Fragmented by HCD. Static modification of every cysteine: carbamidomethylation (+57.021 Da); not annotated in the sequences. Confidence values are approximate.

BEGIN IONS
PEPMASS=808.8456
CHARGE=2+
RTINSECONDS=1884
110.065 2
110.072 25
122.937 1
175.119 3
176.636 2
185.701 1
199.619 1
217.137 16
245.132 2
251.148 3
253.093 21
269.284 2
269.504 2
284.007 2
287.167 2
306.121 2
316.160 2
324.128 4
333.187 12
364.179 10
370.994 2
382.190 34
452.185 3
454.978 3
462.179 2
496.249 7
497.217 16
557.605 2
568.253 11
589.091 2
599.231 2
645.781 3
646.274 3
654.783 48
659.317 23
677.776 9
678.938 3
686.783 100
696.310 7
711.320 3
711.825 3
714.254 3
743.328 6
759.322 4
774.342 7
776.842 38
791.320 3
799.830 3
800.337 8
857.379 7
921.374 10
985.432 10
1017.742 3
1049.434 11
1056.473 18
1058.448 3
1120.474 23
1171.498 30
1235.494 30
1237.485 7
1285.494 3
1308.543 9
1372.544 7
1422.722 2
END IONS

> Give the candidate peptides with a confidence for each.
MIHDAQM(+15.99)DYYGTR
Certainty: 99%

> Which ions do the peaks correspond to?
y1: 175.119
y3: 333.187
y4: 496.249
y5: 659.317
y6: 774.342
y7: 921.374
y8: 1049.434
y9: 1120.474
y10: 1235.494
y11: 1372.544
y11^2+: 686.783
y12^2+: 743.328
b2: 245.132
b3: 382.190
b4: 497.217
b5: 568.253
b6: 696.310
y3-17: 316.160
y7-64: 857.379
y7-18^2+: 452.185
y8-64: 985.432
y9-64: 1056.473
y10-64: 1171.498
y11-64^2+: 654.783
y11-18^2+: 677.776
y12-64^2+: 711.320
b3-18: 364.179
a2: 217.137
parent-64^2+: 776.842
parent-18^2+: 799.830
parent-17^2+: 800.337
int IH: 251.148
int HD: 253.093
int HDA: 324.128
imm H: 110.072
y12-64^2+ isotope: 711.825